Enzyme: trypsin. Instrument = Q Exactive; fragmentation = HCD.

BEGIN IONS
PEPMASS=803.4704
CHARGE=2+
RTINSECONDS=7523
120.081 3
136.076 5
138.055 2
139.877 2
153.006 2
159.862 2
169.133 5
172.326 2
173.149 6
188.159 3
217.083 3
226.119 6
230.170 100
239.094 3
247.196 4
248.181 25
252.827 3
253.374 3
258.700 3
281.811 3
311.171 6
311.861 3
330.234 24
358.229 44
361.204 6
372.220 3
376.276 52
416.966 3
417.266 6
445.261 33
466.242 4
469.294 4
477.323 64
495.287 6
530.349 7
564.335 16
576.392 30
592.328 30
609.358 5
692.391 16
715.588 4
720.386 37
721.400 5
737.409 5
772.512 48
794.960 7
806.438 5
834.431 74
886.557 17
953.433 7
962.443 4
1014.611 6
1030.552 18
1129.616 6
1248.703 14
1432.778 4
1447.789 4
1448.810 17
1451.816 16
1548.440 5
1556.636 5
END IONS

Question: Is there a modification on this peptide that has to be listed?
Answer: Yes: a TMT 6/10/11-plex tag on the N-terminus and a TMT 6/10/11-plex tag on K10.

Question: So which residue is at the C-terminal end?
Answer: Lysine, i.e. K.

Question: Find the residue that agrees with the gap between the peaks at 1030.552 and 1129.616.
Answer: Taking the difference yields 99.064, in agreement with valine (V), residue mass 99.068.

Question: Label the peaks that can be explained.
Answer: 376.276 -> y1 +K[+229.1629], 477.323 -> y2 +T, 576.392 -> y3 +V, 772.512 -> y5 +PV, 886.557 -> y6 +N, 1014.611 -> y7 +Q, 1248.703 -> y9 +SF, 358.229 -> b1 +[+229.1629]-Q, 445.261 -> b2 +S, 592.328 -> b3 +F, 720.386 -> b4 +Q, 834.431 -> b5 +N, 1030.552 -> b7 +PV, 1129.616 -> b8 +V, 330.234 -> a1, 417.266 -> a2, 564.335 -> a3, 692.391 -> a4, 806.438 -> a5, 794.960 -> parent-NH3++, 311.171 -> int NPV, 120.081 -> immonium F, 230.170 -> intact tag

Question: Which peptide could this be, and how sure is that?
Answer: [+229.1629]-QSFQNPVVTK[+229.1629] (99%)

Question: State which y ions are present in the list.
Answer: y1, y2, y3, y5, y6, y7 and y9.

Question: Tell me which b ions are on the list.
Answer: b1, b2, b3, b4, b5, b7 and b8.

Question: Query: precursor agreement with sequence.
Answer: The computed m/z is 803.4719; the error is therefore -1.8 ppm.

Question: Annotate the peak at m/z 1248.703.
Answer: That peak, m/z 1248.703, is y9: the last 9 residues (SFQNPVVTK), charge 1+.